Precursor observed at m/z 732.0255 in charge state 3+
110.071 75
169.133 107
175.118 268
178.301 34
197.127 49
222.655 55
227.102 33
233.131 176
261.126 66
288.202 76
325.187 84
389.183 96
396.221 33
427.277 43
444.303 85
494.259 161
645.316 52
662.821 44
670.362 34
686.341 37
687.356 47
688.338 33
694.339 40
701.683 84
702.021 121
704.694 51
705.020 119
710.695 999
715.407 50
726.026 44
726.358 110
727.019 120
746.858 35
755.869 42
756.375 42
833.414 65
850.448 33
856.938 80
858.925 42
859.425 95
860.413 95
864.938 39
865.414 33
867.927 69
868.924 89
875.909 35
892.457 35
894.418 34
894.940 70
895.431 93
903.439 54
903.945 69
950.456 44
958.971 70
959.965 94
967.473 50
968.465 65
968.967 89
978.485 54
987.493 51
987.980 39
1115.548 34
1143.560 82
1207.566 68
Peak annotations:
y1+: 175.118
y3+: 444.303
y3++: 222.655
y6+: 850.448
y7+: 987.493
y7++: 494.259
y14++: 867.927
y15++: 903.439
y16++: 967.473
y16+++: 645.316
b2+: 261.126
b3+: 389.183
b11+: 1207.566
y3-NH3+: 427.277
y5-NH3+: 670.362
y6-NH3+: 833.414
y14-H2O++: 858.925
y14-NH3++: 859.425
y15-NH3++: 894.940
y16-NH3++: 958.971
b2-CH4SO+: 197.127
b3-CH4SO+: 325.187
b4-CH4SO+: 396.221
b11-CH4SO+: 1143.560
a2+: 233.131
prec-CH4SO+++: 710.695
prec-H2O+++: 726.026
prec-NH3+++: 726.358
imm(H): 110.071
y15++ isotope: 903.945
Hits: {"M(ox)LQAPESVLAEHYQDLRR with a sodium ion in place of a proton (+21.982 Da); the site is not settled": "40%"}
Precursor neutral mass: 2193.055 Da

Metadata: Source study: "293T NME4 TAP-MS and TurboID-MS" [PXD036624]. The sample was sourced from Homo sapiens. Conditions of this sample: strain: HEK293T; material: cells; treatment: bait: NME4. The proteins underwent trypsin digestion. Setup: Q Exactive HF, HCD.